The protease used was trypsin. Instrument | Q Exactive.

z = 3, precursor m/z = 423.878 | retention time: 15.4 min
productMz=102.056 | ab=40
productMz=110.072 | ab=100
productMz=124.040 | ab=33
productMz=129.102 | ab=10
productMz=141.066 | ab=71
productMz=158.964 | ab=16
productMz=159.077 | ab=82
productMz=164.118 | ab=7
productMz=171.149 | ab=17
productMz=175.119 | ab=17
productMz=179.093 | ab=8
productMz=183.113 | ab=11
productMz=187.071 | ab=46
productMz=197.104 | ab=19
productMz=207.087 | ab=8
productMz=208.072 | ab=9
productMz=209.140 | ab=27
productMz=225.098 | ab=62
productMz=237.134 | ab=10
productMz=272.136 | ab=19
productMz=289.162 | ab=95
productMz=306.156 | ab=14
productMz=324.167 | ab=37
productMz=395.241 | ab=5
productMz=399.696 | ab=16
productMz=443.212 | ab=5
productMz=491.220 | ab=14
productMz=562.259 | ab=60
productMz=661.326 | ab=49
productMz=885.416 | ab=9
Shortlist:
- GEVVSHVASDNR, probability 99%
Mods: none; Chemical formula: C51H84N18O20; Theoretical neutral mass: 1268.6109 Da; Residues the ladder does not order: G1-E2, S9-D10
Labelled peaks:
  110.072 Imm-H
  289.162 y2
  159.077 a2
  225.098 SH internal
  562.259 y5
  661.326 y6
  187.071 b2
  102.056 Imm-E
  324.167 VSH internal
  209.140 HV-CO internal
  272.136 y2-NH3
  197.104 SH-CO internal
  175.119 y1
  399.696 y7 2+
  306.156 VSH-H2O internal
  491.220 y4
  237.134 HV internal
  885.416 y8
  207.087 SH-H2O internal
  443.212 y8 2+